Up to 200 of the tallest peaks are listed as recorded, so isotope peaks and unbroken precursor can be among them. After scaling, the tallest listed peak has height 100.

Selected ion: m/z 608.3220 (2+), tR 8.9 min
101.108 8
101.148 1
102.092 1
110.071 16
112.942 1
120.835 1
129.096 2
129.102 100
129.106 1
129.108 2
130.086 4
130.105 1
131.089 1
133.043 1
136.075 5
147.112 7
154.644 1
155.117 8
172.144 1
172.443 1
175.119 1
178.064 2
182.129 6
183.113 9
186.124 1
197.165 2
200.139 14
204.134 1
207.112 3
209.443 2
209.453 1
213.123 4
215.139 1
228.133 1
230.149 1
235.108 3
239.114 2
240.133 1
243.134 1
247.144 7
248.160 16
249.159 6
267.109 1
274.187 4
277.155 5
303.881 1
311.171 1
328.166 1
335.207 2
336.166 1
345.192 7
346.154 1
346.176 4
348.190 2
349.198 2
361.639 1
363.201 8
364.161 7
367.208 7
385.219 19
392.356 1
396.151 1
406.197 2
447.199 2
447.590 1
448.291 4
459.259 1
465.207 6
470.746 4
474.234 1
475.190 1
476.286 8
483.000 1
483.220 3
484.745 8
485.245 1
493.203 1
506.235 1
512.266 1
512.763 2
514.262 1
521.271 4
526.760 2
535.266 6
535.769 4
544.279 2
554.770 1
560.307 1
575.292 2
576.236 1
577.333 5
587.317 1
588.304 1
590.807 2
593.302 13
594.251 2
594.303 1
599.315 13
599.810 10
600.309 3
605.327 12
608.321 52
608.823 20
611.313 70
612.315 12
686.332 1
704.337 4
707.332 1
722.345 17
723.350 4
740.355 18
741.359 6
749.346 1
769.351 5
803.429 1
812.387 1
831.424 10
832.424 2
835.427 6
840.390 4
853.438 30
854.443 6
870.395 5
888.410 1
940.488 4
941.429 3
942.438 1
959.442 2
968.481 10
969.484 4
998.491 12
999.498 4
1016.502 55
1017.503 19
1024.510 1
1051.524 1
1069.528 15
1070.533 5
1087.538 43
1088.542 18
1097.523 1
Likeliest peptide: KAYLEPEHTK
Est. probability: 99%
Mods: none | Elemental formula: C55H86N14O17 | Calculated mass: 1214.6295 Da | Matched intensity: 86% | Bond coverage: 9 of 9 | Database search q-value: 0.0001 | Protein match: MOB kinase activator 2 (MOB2, Q70IA6) | Location: 23-32 | Species: Homo sapiens | Measured neutral mass: 1214.629 Da
Fragment annotation: 101.11: a1 | 110.07: imm H | 129.10: y1-H2O | 130.09: y1-NH3 | 131.09: y1-NH3 13C | 136.08: imm Y | 147.11: y1 | 172.14: a2 | 182.13: b2-H2O | 183.11: b2-NH3 | 200.14: b2 | 207.11: internal AY-CO | 215.14: internal LE-CO | 230.15: y2-H2O | 235.11: internal AY | 239.11: internal HT | 243.13: internal LE | 248.16: y2 | 249.16: internal YL-CO | 267.11: internal EH | 277.16: internal YL | 335.21: a3 | 345.19: b3-H2O | 346.18: b3-NH3 | 348.19: internal AYL | 363.20: b3 | 364.16: internal PEH | 367.21: y3-H2O | 385.22: y3 | 406.20: internal YLE | 448.29: a4 | 459.26: b4-NH3 | 465.21: internal PEHT | 476.29: b4 | 484.75: b8^2 | 485.25: b8^2 13C | 493.20: internal EPEH | 514.26: y4 | 526.76: b9-NH3^2 | 535.27: b9^2 | 535.77: b9^2 13C | 577.33: a5 | 587.32: b5-H2O | 588.30: b5-NH3 | 593.30: y5-H2O | 594.30: y5-H2O 13C | 599.32: precursor-H2O^2 | 605.33: b5 | 608.32: precursor^2 | 608.82: precursor^2 13C | 611.31: y5 | 612.32: y5 13C | 722.35: y6-H2O | 723.35: y6-H2O 13C | 740.36: y6 | 741.36: y6 13C | 803.43: a7 | 831.42: b7 | 832.42: b7 13C | 835.43: y7-H2O | 853.44: y7 | 854.44: y7 13C | 940.49: a8 | 968.48: b8 | 969.48: b8 13C | 998.49: y8-H2O | 999.50: y8-H2O 13C | 1016.50: y8 | 1017.50: y8 13C | 1051.52: b9-H2O | 1069.53: b9 | 1070.53: b9 13C | 1087.54: y9 | 1088.54: y9 13C

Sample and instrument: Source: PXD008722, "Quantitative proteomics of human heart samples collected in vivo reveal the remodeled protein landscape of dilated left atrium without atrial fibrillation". The sample is from Homo sapiens. Recorded for this sample: material: right atrium biopsy; clinical group: mitral valve regurgitation; fraction: 3. Proteolytic enzyme: trypsin. The instrument was Q Exactive, and the fragmentation method was HCD.